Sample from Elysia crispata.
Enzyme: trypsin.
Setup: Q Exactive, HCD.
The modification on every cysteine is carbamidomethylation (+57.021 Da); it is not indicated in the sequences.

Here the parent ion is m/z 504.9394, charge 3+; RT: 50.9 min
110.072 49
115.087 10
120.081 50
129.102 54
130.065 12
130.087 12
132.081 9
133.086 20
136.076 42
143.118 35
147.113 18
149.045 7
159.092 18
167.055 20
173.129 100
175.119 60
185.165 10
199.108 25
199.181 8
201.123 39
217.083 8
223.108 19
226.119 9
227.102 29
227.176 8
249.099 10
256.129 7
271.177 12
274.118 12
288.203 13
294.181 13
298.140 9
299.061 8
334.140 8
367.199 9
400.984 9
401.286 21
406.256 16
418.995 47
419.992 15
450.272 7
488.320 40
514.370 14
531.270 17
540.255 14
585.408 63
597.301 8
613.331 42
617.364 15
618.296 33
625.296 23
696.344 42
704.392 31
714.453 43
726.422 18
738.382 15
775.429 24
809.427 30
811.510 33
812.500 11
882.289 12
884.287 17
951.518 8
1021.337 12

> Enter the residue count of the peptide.
The peptide has 13 residues.

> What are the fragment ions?
175.119 y1, 288.203 y2, 401.286 y3, 488.320 y4, 617.364 y5, 704.392 y6, 775.429 y7, 625.296 b5, 738.382 b6, 809.427 b7, 271.177 y2-NH3, 597.301 a5, 334.140 internal DAF, 120.081 imm. F, 136.076 imm. Y

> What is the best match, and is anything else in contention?
KYDAFLASESLIR (prob. 0.99)

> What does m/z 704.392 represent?
m/z 704.392 = y6; the last 6 residues (SESLIR), charge 1+.

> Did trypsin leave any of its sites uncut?
Yes, 1; the enzyme did not cut after K1.

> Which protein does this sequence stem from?
Ribosomal protein (RRG08_039084, A0AAE1CZ15), residues 106 to 118.

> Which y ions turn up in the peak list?
y1, y2, y3, y4, y5, y6 and y7.